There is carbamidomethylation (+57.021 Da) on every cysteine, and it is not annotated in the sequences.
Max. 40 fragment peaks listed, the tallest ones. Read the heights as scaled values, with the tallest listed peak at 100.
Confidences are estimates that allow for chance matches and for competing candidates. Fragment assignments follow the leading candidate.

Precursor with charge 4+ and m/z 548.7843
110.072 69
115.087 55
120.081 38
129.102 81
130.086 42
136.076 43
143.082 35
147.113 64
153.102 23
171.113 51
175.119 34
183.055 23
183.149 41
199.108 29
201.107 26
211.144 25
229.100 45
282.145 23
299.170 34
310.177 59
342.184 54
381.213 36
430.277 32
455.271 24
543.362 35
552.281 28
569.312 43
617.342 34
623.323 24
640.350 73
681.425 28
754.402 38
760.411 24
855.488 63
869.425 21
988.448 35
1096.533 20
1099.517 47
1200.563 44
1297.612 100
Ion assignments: 110.072 (H immonium), 115.087 (a2), 129.102 (y1-H2O), 130.086 (y1-NH3), 136.076 (Y immonium), 143.082 (b2), 147.113 (y1), 171.113 (int. VA), 183.149 (int. LP-CO), 199.108 (int. PT), 201.107 (int. PM-CO), 211.144 (int. LP), 229.100 (int. PM), 299.170 (int. LNA), 310.177 (y2), 342.184 (int. PML), 381.213 (y3), 455.271 (int. PMLL), 569.312 (int. PMLLN), 617.342 (y5), 640.350 (int. PMLLNA), 754.402 (y6), 869.425 (y7), 1099.517 (y9), 1200.563 (y10), 1297.612 (y11)
Proposed sequence: AAPMLLNALPTTEDHHVAYK
Estimated confidence: very high
Theoretical neutral mass: 2191.1096 Da | Precursor error: -0.7 ppm | Bond coverage: 10 of 19 | Taxon: Spodoptera frugiperda | Neutral mass: 2191.108 Da

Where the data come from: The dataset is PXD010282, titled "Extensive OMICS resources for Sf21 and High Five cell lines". The study covers Spodoptera frugiperda and Trichoplusia ni. Sample conditions: strain: Sf21; material: cells; extract: tryptic peptides, high pH reversed-phase prefractionated; method: MaxQuant Andromeda peak list, HCD FTMS. For digestion, trypsin was used. Processing: isotope clusters collapsed and converted to charge 1; other peaks left as measured.